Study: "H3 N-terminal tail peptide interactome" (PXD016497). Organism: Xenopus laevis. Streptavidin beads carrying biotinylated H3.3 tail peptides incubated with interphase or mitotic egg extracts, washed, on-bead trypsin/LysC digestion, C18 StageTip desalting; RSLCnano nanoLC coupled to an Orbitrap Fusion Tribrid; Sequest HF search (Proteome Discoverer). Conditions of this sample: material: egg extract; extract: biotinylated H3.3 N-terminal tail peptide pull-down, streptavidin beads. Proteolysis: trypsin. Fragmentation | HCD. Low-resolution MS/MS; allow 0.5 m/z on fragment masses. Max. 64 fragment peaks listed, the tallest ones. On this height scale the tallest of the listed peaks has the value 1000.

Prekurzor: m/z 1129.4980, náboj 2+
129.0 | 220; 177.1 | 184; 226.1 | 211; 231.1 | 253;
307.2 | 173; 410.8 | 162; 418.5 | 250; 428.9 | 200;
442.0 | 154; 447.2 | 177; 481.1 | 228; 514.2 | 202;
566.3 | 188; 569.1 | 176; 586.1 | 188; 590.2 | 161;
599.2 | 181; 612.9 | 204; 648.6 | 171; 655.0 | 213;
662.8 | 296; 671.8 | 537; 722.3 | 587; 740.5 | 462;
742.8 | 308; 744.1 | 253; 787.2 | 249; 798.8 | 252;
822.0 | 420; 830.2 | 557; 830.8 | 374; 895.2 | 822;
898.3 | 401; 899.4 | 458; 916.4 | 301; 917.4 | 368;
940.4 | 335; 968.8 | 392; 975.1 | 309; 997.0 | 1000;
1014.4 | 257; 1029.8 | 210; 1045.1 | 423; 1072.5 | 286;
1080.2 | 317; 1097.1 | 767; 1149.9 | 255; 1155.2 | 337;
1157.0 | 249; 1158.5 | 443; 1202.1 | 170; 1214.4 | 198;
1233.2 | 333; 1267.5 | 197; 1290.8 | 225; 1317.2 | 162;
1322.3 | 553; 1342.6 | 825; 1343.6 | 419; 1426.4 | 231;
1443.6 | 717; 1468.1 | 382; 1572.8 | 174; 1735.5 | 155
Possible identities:
- NC[Trioxidation]GFESETPSLEGLREENAK	0.90
Theoretical neutral mass: 2256.9805 Da
Mass error: +0.4 ppm
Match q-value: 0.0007
Explained peaks:
m/z 997.0: y18++
m/z 1342.6: y12
m/z 895.2: y16++
m/z 1443.6: y13
m/z 722.3: y13++
m/z 830.2: y15++
m/z 671.8: y12++
m/z 1158.5: y10
m/z 1343.6: y12 iso1
m/z 898.3: b8-H2O
m/z 968.8: y17++
m/z 916.4: y8
m/z 662.8: y12-H2O++
m/z 1072.5: y19++
m/z 787.2: a7 or y14++
m/z 129.0: y1-H2O
m/z 599.2: b5
m/z 1572.8: y14
m/z 590.2: y5
m/z 442.0: a4